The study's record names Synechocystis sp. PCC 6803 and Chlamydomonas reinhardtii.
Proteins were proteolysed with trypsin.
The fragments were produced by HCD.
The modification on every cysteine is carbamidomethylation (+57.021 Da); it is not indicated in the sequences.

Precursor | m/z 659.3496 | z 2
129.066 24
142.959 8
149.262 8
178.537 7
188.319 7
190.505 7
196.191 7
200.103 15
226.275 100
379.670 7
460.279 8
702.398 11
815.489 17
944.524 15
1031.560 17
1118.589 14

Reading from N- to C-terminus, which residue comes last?
Lysine, symbol K.

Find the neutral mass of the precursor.
Result 1316.685 Da; calc: (m/z − 1.00728) × 2.

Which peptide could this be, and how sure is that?
GAASSELELAELK
Match confidence: 0.99

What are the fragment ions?
m/z 129.066: b(2)
m/z 200.103: b(3)
m/z 460.279: y(4)
m/z 702.398: y(6)
m/z 815.489: y(7)
m/z 944.524: y(8)
m/z 1031.560: y(9)
m/z 1118.589: y(10)

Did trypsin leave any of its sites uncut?
It has none.

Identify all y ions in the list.
y4, y6, y7, y8, y9 and y10.